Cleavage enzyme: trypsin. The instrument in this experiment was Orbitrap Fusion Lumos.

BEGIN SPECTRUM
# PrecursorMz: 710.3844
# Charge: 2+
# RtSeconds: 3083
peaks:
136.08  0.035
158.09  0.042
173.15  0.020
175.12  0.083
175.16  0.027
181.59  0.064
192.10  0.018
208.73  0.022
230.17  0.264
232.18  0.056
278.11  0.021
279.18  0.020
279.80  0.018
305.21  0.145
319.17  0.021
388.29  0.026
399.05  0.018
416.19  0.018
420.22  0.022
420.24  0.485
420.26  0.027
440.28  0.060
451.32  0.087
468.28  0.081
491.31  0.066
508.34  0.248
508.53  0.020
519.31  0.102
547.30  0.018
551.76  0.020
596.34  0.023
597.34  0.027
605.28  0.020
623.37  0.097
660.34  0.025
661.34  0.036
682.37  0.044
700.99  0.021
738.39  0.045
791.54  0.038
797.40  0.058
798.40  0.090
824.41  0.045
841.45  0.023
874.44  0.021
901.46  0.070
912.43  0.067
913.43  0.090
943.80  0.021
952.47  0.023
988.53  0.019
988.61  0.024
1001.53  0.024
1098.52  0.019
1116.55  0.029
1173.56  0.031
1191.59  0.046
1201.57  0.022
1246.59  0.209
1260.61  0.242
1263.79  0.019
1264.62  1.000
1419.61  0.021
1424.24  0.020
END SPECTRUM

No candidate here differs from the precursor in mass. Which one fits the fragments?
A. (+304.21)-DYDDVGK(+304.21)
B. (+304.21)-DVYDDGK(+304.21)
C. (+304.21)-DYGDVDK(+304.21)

The peptide is (+304.21)-DVYDDGK(+304.21) (B). The matched b and y ions number 4 for A, 10 for B and 2 for C.

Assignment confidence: 0.99
Peak annotations: 136.08 is imm(Y), 305.21 is intact tag, 420.24 is b1, 451.32 is y1, 491.31 is a2, 508.34 is y2, 519.31 is b2, 623.37 is y3, 682.37 is b3, 738.39 is y4, 797.40 is b4, 901.46 is y5, 912.43 is b5